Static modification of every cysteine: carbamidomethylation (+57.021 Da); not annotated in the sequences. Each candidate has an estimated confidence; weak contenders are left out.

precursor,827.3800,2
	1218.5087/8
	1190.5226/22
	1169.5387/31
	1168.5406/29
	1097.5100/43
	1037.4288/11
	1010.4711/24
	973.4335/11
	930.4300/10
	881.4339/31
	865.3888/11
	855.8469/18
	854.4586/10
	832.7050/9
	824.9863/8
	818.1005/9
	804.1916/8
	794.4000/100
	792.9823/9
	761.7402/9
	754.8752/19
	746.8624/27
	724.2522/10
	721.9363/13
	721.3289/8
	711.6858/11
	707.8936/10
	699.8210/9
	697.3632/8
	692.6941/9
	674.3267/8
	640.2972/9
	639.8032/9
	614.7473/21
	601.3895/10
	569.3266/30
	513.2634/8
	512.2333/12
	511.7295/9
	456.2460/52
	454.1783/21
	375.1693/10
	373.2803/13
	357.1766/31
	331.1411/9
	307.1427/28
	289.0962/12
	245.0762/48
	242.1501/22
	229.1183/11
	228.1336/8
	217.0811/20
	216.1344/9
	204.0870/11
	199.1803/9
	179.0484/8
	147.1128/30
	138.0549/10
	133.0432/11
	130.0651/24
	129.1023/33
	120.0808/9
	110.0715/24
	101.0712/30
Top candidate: N(deam)EIQASESPPSGPPDK
Confidence in the match: 85%
Next best: NEIQ(deam)ASESPPSGPPDK, 10%
The site of the modification is ambiguous.
PTMs: deamidation on N1 | Precursor mass error: -4.5 ppm | Matched intensity: 45% | Cleavages seen: 10 of 15 | Protein's organism: Homo sapiens | Observed mass: 1652.745 Da | Residues the ladder does not order: N1-E2, I3-Q4, P10-S11, P13-D15
Peak labels, taking the likeliest candidate: 794.40 y8; 456.25 y4; 245.08 b2; 1097.51 y11; 129.10 y1-18; 1169.54 y12 M+1; 881.43 y9; 147.11 y1; 101.07 immonium Q; 1168.54 y12; 1010.47 y10; 217.08 a2; 1037.43 b10-17; 640.30 y13-17(2+); 639.80 y13-18(2+); 697.36 y7; 513.26 y5

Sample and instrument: organism=Homo sapiens. The sample: material: ejaculated spermatozoa. Peptides were generated by digestion with trypsin. Precursors were fragmented using HCD.